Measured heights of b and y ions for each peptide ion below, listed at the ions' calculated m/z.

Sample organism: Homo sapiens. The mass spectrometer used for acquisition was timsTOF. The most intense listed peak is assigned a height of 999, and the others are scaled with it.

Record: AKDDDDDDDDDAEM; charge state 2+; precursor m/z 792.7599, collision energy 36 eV
1306.42 | 338 (b(12));
1235.38 | 415 (b(11));
890.30 | 615 (b(8));
660.25 | 768 (b(6));
580.19 | 999 (y(5))

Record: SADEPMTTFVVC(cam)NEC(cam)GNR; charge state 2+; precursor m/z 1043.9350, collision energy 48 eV
1684.72 | 124 (y(14));
1456.63 | 238 (y(12));
1355.58 | 325 (y(11));
1254.54 | 137 (y(10));
1178.54 | 41 (b(11));
1107.47 | 280 (y(9));
1079.47 | 197 (b(10));
1008.40 | 999 (y(8));
980.40 | 234 (b(9));
909.33 | 600 (y(7));
833.33 | 513 (b(8));
749.30 | 206 (y(6));
732.29 | 573 (b(7));
635.26 | 330 (y(5));
631.24 | 156 (b(6));
506.21 | 509 (y(4));
500.20 | 440 (b(5));
403.15 | 559 (b(4));
346.18 | 50 (y(3));
289.16 | 215 (y(2));
274.10 | 463 (b(3))

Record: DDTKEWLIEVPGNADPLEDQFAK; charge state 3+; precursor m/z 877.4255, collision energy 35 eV
1683.79 | 198 (b(15));
1500.73 | 135 (y(14));
1401.66 | 333 (y(13));
1229.60 | 333 (b(10));
1133.55 | 64 (y(10));
1130.54 | 439 (b(9));
1062.51 | 142 (y(9));
1011.99 | 645 (b(18)^2);
1001.49 | 531 (b(8));
947.48 | 205 (y(8));
947.47 | 475 (b(17)^2);
888.41 | 517 (b(7));
871.93 | 312 (y(16)^2);
842.40 | 524 (b(15)^2);
815.39 | 730 (y(15)^2);
784.88 | 524 (b(14)^2);
775.33 | 545 (b(6));
750.87 | 737 (y(14)^2);
737.35 | 326 (y(6));
701.34 | 907 (y(13)^2);
663.83 | 999 (b(11)^2);
624.30 | 241 (y(11)^2);
615.31 | 559 (b(10)^2);
565.77 | 786 (b(9)^2);
501.25 | 340 (b(8)^2);
493.28 | 666 (y(4));
474.25 | 673 (y(8)^2);
460.20 | 269 (b(4));
444.71 | 751 (b(7)^2)

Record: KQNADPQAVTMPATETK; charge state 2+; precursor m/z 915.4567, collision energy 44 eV
1273.65 | 939 (y(12));
1184.57 | 549 (b(11));
1053.53 | 430 (b(10));
977.50 | 500 (y(9));
878.43 | 729 (y(8));
853.42 | 490 (b(8));
777.38 | 649 (y(7));
646.34 | 999 (y(6));
557.27 | 260 (b(5));
549.29 | 490 (y(5));
478.25 | 989 (y(4));
248.16 | 899 (y(2))